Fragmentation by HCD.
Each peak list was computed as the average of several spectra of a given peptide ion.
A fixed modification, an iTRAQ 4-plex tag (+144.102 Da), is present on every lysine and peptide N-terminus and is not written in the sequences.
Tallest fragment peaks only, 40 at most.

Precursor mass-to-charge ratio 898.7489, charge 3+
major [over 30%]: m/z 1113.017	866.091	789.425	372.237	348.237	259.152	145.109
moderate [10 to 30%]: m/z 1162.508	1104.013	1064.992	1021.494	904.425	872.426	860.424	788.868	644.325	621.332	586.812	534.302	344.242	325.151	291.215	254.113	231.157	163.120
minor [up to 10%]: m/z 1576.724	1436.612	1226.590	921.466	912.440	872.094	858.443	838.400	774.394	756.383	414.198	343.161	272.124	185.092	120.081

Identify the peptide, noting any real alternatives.
NLPSSMFVSSDDASRS[Phospho]PASGEGK, 90% or NLPSSMFVSSDDAS[Phospho]RSPASGEGK, 10%
Too few site-determining ions to place the modification firmly.

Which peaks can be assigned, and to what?
259.15 b1 | 372.24 b2 | 789.43 y7 | 348.24 y2 | 1113.02 y21-H3PO4²⁺ | 145.11 intact tag | 866.09 p-H3PO4³⁺ | 291.22 y1 | 344.24 a2 | 621.33 y5 | 254.11 internal-PSS-H2O | 534.30 y4 | 231.16 a1 | 586.81 y11-H3PO4²⁺ | 644.33 y12-H3PO4²⁺ | 788.87 y15-H3PO4²⁺ | 921.47 b7 | 272.12 internal-PSS | 120.08 imm(F) | 185.09 internal-PS | 838.40 y16-H3PO4²⁺ | 858.44 y8-H3PO4 | 756.38 b6-H2O | 1576.72 y15-H3PO4 | 774.39 b6

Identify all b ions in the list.
b1, b2, b6 and b7.